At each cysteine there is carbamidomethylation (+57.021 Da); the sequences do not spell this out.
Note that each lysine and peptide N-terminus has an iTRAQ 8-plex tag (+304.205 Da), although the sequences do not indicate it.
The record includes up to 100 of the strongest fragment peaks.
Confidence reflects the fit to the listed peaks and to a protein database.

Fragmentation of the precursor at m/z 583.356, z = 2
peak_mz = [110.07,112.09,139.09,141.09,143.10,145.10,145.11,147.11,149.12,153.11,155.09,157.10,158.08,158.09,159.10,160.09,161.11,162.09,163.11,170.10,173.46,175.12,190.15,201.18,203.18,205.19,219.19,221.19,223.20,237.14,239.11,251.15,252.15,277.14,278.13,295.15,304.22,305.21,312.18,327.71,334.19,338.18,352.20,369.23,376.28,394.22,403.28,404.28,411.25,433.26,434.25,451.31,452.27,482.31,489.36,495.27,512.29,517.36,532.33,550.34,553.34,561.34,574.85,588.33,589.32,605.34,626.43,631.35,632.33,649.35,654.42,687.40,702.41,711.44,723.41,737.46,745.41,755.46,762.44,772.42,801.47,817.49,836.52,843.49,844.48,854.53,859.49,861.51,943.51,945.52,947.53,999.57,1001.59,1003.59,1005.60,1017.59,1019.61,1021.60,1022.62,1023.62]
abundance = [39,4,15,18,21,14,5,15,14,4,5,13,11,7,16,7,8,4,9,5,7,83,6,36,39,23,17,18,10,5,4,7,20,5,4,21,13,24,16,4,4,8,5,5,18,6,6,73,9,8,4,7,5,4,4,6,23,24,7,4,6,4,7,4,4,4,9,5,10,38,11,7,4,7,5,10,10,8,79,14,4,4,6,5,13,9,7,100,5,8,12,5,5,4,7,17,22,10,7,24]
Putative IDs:
1. VLHTVHR | 0.99
Monoisotopic mass: 1164.7034 Da | Bonds covered: 6 of 6
Peak identities: 175.12: y(1); 762.44: y(6); 404.28: b(1); 110.07: H immonium; 649.35: y(5); 517.36: b(2); 512.29: y(4); 295.15: y(2)-NH3; 376.28: a(1); 312.18: y(2); 654.42: b(3); 737.46: b(4)-H2O; 632.33: y(5)-NH3; 745.41: y(6)-NH3; 411.25: y(3); 854.53: b(5); 626.43: a(3); 755.46: b(4); 338.18: int. HTV; 158.09: y(1)-NH3; 574.85: p-NH3++; 394.22: y(3)-NH3; 836.52: b(5)-H2O; 495.27: y(4)-NH3; 369.23: b(4)-H2O++; 352.20: int. LHT; 631.35: y(5)-H2O; 489.36: a(2); 334.19: int. LHT-H2O; 112.09: R-NH3 immonium

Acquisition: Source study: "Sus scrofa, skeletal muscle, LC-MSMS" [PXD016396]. Derived from Sus scrofa domesticus. Sample conditions: run type: fraction series; strain: Duroc x Landrace x Large White crossbred; material: longissimus dorsi skeletal muscle; multiplexed diets: control (1.31% lysine), lysine deficiency (0.83% lysine), lysine rescue, pooled reference; fraction: 8. The sample was digested using trypsin. Run on Orbitrap Fusion, fragmented with HCD.